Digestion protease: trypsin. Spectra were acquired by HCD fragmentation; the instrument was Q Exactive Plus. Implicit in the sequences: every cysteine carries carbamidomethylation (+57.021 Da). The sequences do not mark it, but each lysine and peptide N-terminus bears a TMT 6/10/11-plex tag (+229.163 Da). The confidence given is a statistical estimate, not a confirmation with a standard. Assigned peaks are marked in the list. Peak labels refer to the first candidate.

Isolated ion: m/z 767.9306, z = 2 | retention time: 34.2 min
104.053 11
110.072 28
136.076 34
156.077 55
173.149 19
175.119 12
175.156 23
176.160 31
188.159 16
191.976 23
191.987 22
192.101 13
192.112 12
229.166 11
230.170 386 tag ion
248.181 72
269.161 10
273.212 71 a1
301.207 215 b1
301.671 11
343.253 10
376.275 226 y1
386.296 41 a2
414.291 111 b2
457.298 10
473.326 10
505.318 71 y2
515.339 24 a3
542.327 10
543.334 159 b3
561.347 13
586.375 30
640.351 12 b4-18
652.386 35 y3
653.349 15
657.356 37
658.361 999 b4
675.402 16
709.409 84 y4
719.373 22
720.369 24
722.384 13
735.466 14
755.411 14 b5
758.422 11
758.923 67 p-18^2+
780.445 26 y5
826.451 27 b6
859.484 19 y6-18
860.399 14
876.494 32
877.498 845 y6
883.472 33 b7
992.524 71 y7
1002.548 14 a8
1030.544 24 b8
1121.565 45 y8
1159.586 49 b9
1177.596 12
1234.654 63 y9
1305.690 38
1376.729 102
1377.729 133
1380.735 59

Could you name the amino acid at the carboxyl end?
Residue: lysine (K).

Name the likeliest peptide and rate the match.
#1 ALEDPAGFEK: almost certain

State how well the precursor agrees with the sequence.
Compared with the calculated m/z (767.9295), the error amounts to +1.4 ppm.

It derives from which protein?
1-(5-phosphoribosyl)-5-[(5-phosphoribosylamino)methylideneamino] imidazole-4-carboxamide isomerase (hisA, A0A6P1ZFK2), residues 110 to 119.

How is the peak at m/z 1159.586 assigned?
That's b9 at m/z 1159.586, in other words the first 9 residues (ALEDPAGFE), charge 1+.

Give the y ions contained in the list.
y1, y2, y3, y4, y5, y6, y7, y8 and y9.